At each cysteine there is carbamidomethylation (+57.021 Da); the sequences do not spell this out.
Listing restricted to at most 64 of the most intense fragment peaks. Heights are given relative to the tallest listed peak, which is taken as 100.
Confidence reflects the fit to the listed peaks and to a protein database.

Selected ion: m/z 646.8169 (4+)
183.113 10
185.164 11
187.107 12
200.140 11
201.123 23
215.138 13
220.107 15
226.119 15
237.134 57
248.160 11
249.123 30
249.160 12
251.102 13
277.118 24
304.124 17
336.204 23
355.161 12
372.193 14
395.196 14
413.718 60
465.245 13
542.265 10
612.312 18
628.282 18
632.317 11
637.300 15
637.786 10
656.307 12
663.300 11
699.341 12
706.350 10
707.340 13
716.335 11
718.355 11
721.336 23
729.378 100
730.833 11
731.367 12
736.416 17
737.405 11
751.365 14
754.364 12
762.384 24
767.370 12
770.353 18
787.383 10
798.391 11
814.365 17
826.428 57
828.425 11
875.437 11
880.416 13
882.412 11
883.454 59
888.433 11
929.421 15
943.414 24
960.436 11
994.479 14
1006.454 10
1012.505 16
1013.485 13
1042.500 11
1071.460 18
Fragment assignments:
ion	m/z
internal SL-H2O	183.113
internal SV	187.107
internal SL	201.123
internal PQ	226.119
b2	237.134
internal EF-CO	249.123
internal EF	277.118
b3	336.204
internal PQE	355.161
y7 2+	413.718
b4	465.245
b5	612.312
b11-H2O 2+	628.282
y5	632.317
b11 2+	637.300
b6	699.341
y19 3+	707.340
b13-H2O 2+	721.336
y6	729.378
b7	814.365
y7	826.428
y8	883.454
b8	943.414
y9-H2O	994.479
y9	1012.505
Leading candidate: VHVEFSDEKDSVSLEGPPQEVEK
Chance of being right: 0.99
Mods: none
Molecular formula: C112H174N28O42
Calculated mass: 2583.2340 Da
Precursor mass error: +1.7 ppm
Matched intensity: 58%
Cleavages seen: 13 of 22
Residues the ladder does not order: V1-H2, K9-S11, V12-L14, Q19-K23

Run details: The sample was prepared from Pocillopora acuta. Experimental condition: material: whole larvae (pool of 10); time: stage 4 settler. Peptides were produced with trypsin as the protease. Tandem mass spectra were obtained on Q Exactive HF by means of HCD fragmentation.